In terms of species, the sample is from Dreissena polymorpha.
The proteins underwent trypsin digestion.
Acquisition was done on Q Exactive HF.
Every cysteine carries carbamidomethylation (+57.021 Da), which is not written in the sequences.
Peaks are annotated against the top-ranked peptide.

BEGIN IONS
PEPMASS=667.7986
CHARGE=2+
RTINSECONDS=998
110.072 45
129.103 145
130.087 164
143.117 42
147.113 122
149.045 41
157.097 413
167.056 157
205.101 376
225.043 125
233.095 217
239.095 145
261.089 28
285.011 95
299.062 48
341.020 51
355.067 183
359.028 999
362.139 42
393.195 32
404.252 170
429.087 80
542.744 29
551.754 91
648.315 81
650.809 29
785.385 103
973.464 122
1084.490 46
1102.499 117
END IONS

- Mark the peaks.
  205.101  a2
233.095  b2
404.252  y4
130.087  y1-NH3
129.103  y1-H2O
973.464  y9
147.113  y1
1102.499  y10
785.385  y7
551.754  y10++
648.315  y6
1084.490  y10-H2O
110.072  immonium H
362.139  b3
393.195  y7++
542.744  y10-H2O++
261.089  internal ME

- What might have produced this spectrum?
  TMESTHEDSGIK [secure]

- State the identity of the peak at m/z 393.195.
  The ion y7++ accounts for m/z 393.195: the last 7 residues (HEDSGIK), charge 2+.

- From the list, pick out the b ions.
  b2 and b3.